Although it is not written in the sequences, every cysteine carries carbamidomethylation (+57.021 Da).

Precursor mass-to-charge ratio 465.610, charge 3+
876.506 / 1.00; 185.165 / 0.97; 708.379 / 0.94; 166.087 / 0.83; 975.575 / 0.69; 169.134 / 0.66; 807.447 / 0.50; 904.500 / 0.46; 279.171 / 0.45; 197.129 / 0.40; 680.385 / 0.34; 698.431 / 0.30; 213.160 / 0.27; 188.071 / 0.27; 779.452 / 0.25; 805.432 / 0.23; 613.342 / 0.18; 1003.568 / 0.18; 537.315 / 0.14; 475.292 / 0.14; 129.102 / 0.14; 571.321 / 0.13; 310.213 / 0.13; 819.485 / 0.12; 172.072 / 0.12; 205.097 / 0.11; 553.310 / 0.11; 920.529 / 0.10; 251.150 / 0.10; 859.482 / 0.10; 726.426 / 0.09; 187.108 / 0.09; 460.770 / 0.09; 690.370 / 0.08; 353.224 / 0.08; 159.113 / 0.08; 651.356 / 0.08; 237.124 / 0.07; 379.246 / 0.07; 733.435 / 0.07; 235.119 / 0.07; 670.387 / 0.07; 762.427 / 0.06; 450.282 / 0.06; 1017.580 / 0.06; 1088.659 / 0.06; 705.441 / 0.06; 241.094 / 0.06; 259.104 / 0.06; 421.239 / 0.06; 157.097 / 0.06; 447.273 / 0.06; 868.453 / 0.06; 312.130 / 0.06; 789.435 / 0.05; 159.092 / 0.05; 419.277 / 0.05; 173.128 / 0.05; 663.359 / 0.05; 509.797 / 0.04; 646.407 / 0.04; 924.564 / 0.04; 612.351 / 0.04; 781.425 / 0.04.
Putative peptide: IVGNSAKLHPVLF
Confidence: 0.99
Explained intensity: 28%; Bonds covered: 8 of 12; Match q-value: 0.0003; Residues the ladder does not order: I1-V2, G3-S5, A6-K7
Explained peaks: 166.087 -> y1 | 279.171 -> y2 | 475.292 -> y4 | 612.351 -> y5 | 924.564 -> y8 | 213.160 -> b2 | 670.387 -> b7 | 920.529 -> b9 | 460.770 -> b9++ | 1017.580 -> b10 | 185.165 -> a2 | 241.094 -> internal GNS-H2O | 259.104 -> internal GNS | 310.213 -> internal PVL | 379.246 -> internal KLH | 447.273 -> internal LHPV | 450.282 -> internal AKLH

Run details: Source organism: Caenorhabditis elegans. The digestion used chymotrypsin.